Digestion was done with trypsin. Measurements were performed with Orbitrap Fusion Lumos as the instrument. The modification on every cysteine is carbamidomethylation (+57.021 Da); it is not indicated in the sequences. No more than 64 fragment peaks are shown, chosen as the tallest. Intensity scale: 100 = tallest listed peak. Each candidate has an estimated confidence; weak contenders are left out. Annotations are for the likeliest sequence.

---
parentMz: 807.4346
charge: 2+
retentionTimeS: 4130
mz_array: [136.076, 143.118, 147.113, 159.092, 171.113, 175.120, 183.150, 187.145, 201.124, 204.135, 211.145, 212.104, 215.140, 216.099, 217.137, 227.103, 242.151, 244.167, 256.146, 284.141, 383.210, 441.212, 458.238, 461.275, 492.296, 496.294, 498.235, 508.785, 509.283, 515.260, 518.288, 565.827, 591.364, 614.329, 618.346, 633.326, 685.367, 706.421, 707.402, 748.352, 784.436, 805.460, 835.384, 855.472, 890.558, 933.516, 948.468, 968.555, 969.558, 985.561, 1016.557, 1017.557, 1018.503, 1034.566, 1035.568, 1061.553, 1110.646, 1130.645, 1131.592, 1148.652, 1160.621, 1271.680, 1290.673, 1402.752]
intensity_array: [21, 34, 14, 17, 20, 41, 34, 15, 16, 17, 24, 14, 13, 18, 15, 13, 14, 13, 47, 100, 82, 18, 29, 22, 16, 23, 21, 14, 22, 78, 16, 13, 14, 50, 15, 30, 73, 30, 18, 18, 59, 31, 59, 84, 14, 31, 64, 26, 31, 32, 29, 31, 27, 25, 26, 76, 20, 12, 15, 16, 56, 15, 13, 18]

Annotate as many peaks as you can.
147.113 -> y1; 204.135 -> y2; 461.275 -> y5; 633.326 -> y7; 748.352 -> y8; 835.384 -> y9; 948.468 -> y10; 1061.553 -> y11; 1160.621 -> y12; 171.113 -> b2; 143.118 -> a2; 383.210 -> internal-VPW; 496.294 -> internal-PWVI; 159.092 -> imm. W

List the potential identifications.
AVPWVILSDGDGTVGK
Probability correct: 99%

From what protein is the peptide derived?
Galectin-3-binding protein (LOC113939239, A0A6J2FLH2), residues 214 to 229.

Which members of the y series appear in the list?
y1, y2, y5, y7, y8, y9, y10, y11 and y12.